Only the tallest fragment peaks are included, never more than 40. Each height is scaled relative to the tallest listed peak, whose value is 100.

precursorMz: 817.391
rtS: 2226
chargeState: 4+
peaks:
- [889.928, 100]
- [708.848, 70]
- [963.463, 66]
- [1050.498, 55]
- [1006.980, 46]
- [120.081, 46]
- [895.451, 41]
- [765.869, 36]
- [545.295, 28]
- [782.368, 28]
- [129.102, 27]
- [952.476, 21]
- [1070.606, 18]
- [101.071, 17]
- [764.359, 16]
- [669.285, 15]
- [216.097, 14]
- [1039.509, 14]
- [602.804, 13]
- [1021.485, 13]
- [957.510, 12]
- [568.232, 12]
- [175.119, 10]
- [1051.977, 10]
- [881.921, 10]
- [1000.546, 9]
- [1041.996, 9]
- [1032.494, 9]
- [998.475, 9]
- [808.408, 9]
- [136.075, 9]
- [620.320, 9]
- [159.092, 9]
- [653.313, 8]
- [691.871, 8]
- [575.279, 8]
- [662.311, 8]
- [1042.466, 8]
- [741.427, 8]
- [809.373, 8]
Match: SDDHLTLLGSQSSFFTNPDDARLESFPNR [very high]
Mods: none
Monoisotopic mass: 3265.5276 Da
Intensity explained: 79%
Bond coverage: 16 of 28
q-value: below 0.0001
From protein: NADPH-dependent 7-cyano-7-deazaguanine reductase (queF, B2UN89)
Species: Akkermansia muciniphila
Precursor neutral mass: 3265.535 Da
Annotated peaks:
ion	m/z
immonium Q	101.071
immonium F	120.081
y1	175.119
internal SQ	216.097
y9++	545.295
b5	568.232
b11-H2O++	575.279
y10++	602.804
y5	620.320
b13-H2O++	662.311
b6	669.285
y12++	708.848
b7-H2O	764.359
y13++	765.869
b7	782.368
y15++	889.928
b8	895.451
b9	952.476
y16++	963.463
y17-NH3++	998.475
y17++	1006.980
b10	1039.509
y18++	1050.498
Further peaks fit a co-eluting peptide: RVQFTPDLLPGDITGTPVLQER [z=3] - y6 741.427, b8 957.510, y9 1000.546, b9 1070.606

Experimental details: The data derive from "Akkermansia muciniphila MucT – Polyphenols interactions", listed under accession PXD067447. The analysed material came from Akkermansia muciniphila ATCC BAA-835. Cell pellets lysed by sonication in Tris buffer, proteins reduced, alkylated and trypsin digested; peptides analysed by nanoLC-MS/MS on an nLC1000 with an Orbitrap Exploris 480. Experimental condition: strain: MucT (ATCC BAA-835); material: cells; medium: basal medium; treatment: vehicle control; time: 21 h. Enzyme used for proteolysis: trypsin. Fragmentation by HCD; spectra measured on Orbitrap Exploris 480.